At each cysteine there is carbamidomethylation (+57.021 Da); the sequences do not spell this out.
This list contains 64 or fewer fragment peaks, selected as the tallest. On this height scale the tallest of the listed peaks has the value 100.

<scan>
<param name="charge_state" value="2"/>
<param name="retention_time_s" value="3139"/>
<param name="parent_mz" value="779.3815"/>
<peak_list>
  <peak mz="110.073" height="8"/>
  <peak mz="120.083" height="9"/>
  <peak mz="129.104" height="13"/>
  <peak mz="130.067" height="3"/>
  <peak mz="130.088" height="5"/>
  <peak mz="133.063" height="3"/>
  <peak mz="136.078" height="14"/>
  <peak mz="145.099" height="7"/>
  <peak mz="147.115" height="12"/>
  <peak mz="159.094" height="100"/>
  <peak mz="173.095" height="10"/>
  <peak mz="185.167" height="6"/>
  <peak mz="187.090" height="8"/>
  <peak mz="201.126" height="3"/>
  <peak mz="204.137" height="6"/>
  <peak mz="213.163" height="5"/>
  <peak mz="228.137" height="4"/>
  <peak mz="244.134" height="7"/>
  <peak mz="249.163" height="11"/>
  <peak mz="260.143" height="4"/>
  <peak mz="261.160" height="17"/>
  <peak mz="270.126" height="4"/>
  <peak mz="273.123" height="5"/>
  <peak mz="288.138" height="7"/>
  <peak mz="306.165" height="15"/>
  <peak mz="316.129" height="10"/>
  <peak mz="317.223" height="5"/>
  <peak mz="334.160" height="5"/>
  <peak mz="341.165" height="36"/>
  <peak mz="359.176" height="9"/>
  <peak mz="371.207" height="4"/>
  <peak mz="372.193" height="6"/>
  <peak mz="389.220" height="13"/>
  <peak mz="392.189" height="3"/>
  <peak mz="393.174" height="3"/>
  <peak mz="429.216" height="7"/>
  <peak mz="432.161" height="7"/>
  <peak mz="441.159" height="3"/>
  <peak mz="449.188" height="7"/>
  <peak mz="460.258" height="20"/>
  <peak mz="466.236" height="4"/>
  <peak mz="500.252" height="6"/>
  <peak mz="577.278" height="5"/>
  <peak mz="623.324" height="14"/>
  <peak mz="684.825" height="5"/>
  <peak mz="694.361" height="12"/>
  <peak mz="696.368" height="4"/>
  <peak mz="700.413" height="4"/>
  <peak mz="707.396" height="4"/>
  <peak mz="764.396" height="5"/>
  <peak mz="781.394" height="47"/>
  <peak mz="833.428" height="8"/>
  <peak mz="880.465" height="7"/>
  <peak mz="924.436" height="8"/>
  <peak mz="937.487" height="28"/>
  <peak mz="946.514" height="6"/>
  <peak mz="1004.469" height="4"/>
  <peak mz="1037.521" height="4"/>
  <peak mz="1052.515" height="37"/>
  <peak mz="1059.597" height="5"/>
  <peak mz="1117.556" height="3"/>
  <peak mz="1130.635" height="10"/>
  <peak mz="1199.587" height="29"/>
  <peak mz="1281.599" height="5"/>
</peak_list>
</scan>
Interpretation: ATWFDGVSAYAQGGK (0.99)
PTMs: none
Molecular formula: C71H100N18O22
Monoisotopic mass: 1556.7260 Da
Precursor mass error: +14.4 ppm
Matched intensity: 74%
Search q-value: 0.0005
Source protein: Tagatose 1,6-diphosphate aldolase (lacD, A0AAW9JLI2)
Precursor neutral mass: 1556.748 Da
Fragment matches: {"120.083": "imm(F)", "129.104": "y1-H2O", "130.088": "y1-NH3", "136.078": "imm(Y)", "145.099": "a2", "147.115": "y1", "159.094": "imm(W)", "173.095": "b2", "204.137": "y2", "244.134": "y3-NH3", "260.143": "int TW-CO", "261.160": "y3", "270.126": "int TW-H2O", "288.138": "int TW", "306.165": "int WF-CO", "334.160": "int WF", "341.165": "b3-H2O", "359.176": "b3", "371.207": "y4-H2O", "372.193": "y4-NH3", "389.220": "y4", "449.188": "int WFD", "460.258": "y5", "623.324": "y6", "684.825": "y13-NH3++", "694.361": "y7", "781.394": "y8", "880.465": "y9", "937.487": "y10", "1052.515": "y11", "1199.587": "y12"}

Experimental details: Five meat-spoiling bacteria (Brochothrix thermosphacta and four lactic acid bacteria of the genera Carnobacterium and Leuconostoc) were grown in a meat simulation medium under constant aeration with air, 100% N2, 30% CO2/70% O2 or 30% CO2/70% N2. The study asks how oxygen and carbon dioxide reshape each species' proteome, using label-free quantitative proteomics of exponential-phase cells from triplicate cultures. Experimental condition: material: bacterial cells; medium: meat simulation medium; time: exponential growth phase. Digestion enzyme: trypsin. Instrument = Q Exactive HF-X; fragmentation = HCD.